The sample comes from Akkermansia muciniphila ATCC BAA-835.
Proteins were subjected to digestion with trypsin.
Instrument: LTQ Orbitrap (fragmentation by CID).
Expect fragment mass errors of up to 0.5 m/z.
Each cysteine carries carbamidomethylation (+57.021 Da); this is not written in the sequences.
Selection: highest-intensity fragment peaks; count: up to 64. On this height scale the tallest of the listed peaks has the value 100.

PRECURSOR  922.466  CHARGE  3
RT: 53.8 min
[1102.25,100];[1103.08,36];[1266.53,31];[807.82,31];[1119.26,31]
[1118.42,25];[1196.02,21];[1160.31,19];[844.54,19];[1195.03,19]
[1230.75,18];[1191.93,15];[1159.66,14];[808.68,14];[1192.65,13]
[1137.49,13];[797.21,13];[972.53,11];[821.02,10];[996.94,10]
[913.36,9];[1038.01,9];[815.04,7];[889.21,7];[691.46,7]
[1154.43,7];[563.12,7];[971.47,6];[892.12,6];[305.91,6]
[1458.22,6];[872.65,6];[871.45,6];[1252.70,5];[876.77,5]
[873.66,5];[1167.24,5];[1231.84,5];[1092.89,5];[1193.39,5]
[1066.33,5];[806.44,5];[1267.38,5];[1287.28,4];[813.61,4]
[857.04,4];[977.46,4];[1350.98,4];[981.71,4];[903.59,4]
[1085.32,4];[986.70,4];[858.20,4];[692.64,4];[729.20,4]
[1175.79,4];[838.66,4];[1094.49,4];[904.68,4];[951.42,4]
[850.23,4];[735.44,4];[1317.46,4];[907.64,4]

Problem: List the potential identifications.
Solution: SFAAADPLTDKIGQNVADFLAADMKR
Probability: 90%
Runners-up: none

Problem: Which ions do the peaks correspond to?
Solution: 691.46 (y6) | 692.64 (y6 iso1) | 797.21 (y22³⁺) | 821.02 (y23³⁺) | 844.54 (y24³⁺) | 889.21 (y16²⁺) | 971.47 (b10-H2O) | 972.53 (b19-H2O²⁺ or b10-NH3) | 981.71 (b19²⁺) | 996.94 (y18²⁺) | 1038.01 (b20²⁺) | 1102.25 (y20²⁺) | 1137.49 (y10) | 1159.66 (y21²⁺) | 1195.03 (y22²⁺) | 1230.75 (b12 or y23²⁺) | 1266.53 (y24²⁺)

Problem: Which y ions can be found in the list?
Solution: y6, y10, y16, y18, y20, y21, y22, y23 and y24.

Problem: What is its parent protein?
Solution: Succinate CoA transferase (Amuc_0206, B2UMA1), residues 220 to 245.

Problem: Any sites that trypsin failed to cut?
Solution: The sequence shows 2: after K11 and K25.